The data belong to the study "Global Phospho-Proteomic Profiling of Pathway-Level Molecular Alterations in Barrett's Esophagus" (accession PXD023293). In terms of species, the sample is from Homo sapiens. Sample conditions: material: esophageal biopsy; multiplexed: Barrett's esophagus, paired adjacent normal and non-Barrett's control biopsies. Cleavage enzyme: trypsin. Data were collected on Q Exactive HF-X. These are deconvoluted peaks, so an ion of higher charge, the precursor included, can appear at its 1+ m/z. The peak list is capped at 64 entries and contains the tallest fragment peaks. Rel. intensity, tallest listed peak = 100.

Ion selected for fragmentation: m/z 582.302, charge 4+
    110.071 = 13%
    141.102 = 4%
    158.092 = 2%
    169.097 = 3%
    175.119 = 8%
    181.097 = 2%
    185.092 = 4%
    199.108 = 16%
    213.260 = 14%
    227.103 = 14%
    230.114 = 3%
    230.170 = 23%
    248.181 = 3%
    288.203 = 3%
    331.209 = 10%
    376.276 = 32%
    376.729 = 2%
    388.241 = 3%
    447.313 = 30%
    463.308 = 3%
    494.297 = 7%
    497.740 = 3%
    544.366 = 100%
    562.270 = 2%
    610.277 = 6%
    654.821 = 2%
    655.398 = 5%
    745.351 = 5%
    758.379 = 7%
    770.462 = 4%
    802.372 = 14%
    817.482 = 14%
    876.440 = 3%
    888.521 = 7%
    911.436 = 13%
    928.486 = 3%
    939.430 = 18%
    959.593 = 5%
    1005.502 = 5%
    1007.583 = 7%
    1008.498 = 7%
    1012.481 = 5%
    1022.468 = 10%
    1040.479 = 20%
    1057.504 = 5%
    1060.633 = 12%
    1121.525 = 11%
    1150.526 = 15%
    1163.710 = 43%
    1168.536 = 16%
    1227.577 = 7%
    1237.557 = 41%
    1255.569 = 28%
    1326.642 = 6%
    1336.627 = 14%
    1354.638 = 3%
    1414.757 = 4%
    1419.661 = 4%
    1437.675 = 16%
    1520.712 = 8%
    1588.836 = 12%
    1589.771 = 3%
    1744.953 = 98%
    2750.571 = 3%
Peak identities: 110.07 immonium H | 141.10 int PA-CO | 169.10 int PA | 181.10 int TP-H2O | 185.09 int PS | 199.11 int TP | 227.10 int PE | 230.11 int TQ | 230.17 whole tag | 376.28 y1 | 376.73 y5-H2O²⁺ | 447.31 y2 | 544.37 y3 | 655.40 y4-H2O | 745.35 b5 | 770.46 y5 | 802.37 b6 | 911.44 a7 | 939.43 b7 | 1012.48 a8 | 1022.47 b8-H2O | 1040.48 b8 | 1150.53 b9-H2O | 1168.54 b9 | 1227.58 a10 | 1237.56 b10-H2O | 1255.57 b10 | 1326.64 a11 | 1336.63 b11-H2O | 1354.64 b11 | 1437.68 b12-H2O
First choice: [TMT6plex]-GC[Carbamidomethyl]NPSGHTQSVTTPEPAK[TMT6plex] (confident)
PTMs: a TMT 6/10/11-plex tag on the N-terminus, carbamidomethylation on C2 and a TMT 6/10/11-plex tag on K18; Theoretical neutral mass: 2325.1789 Da; Matched intensity: 60%; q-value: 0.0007; Protein: Breast carcinoma-amplified sequence 1 (BCAS1, O75363); Position in protein: 342-359; Organism: Homo sapiens; Measured neutral mass: 2325.179 Da; Residues whose order the peaks leave open: G1-S5, P14-E15